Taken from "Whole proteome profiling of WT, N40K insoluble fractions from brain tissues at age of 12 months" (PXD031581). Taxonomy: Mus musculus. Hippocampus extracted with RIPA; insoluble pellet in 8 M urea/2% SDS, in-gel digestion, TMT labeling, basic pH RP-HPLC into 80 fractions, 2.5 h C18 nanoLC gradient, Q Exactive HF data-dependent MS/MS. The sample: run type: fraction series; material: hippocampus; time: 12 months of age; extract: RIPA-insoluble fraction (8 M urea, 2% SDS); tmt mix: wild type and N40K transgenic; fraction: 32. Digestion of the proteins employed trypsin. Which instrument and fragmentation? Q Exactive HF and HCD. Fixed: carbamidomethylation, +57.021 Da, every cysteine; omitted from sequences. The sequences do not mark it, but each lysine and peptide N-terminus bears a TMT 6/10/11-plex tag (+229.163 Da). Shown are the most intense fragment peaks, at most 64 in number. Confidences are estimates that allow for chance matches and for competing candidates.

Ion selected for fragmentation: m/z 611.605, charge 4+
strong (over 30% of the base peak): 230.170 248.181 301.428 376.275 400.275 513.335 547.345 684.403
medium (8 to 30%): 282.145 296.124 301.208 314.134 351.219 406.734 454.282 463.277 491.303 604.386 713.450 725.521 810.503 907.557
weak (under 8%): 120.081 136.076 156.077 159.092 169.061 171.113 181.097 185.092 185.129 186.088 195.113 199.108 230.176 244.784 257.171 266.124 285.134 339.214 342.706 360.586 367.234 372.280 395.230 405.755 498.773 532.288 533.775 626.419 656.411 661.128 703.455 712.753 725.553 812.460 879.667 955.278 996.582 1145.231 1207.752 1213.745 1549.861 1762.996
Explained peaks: 376.275 (y1 +K), 513.335 (y2 +H), 257.171 (y2²⁺), 626.419 (y3 +I), 713.450 (y4 +S), 810.503 (y5 +P), 405.755 (y5²⁺), 907.557 (y6 +P), 454.282 (y6²⁺), 301.208 (b1 +A), 400.275 (b2 +V), 547.345 (b3 +F), 684.403 (b4 +H), 342.706 (b4²⁺), 812.460 (b5 +Q), 406.734 (b5²⁺), 463.277 (b6²⁺ +L), 996.582 (b7 +A), 372.280 (a2), 656.411 (a4), 171.113 (int(PT-CO)), 181.097 (int(PT-H2O)), 185.092 (int(PS)), 185.129 (int(LA)), 186.088 (int(AN)), 195.113 (int(PP)), 199.108 (int(PT)), 266.124 (int(HQ)), 282.145 (int(PPS)), 285.134 (int(FH)), 296.124 (int(PTD-H2O)), 314.134 (int(PTD)), 395.230 (int(PPSI)), 532.288 (int(PPSIH)), 120.081 (immonium F), 230.170 (cleaved tag)
Leading candidate: AVFHQLANLPTDPPSIHK
Est. probability: 99%
PTMs: only the fixed ones
Share of listed intensity explained: 73%
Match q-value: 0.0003
Stretches of unproven order: N8-D12